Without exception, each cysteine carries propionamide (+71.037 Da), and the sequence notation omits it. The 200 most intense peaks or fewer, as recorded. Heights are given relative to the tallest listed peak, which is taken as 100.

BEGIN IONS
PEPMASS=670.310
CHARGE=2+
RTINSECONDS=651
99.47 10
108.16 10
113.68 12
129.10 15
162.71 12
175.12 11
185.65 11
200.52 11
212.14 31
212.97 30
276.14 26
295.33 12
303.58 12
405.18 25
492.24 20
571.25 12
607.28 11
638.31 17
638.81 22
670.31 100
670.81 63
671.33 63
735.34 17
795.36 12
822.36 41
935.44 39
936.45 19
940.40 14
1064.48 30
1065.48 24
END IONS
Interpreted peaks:
175.12: y1
492.24: y4
735.34: y6
822.36: y7
935.44: y8
1064.48: y9
276.14: b2
405.18: b3
212.14: b2-CH4SO
638.31: p-CH4SO++
670.31: p++
638.81: p-CH4SO++ iso1
670.81: p++ iso1
936.45: y8 iso1
1065.48: y9 iso1
Peptide candidates:
1. M(ox)KELSQDSTER (prob. 99%)
PTMs: oxidation on M1
Share of listed intensity explained: 66%
Bonds covered: 6 of 10
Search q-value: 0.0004
Species: Bos taurus
Neutral mass: 1338.605 Da
Residues the ladder does not order: M1-K2, Q6-D7, S8-E10

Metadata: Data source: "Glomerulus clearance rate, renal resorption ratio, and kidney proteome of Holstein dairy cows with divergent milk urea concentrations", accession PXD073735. Sample organism: Bos taurus. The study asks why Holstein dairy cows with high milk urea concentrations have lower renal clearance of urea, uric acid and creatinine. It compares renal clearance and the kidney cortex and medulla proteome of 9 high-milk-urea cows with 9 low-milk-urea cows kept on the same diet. Experimental condition: strain: German Holstein; material: kidney cortex and medulla; medium: total mixed ration, 15% crude protein. Proteolysis was carried out with trypsin. These spectra were measured on Q Exactive HF.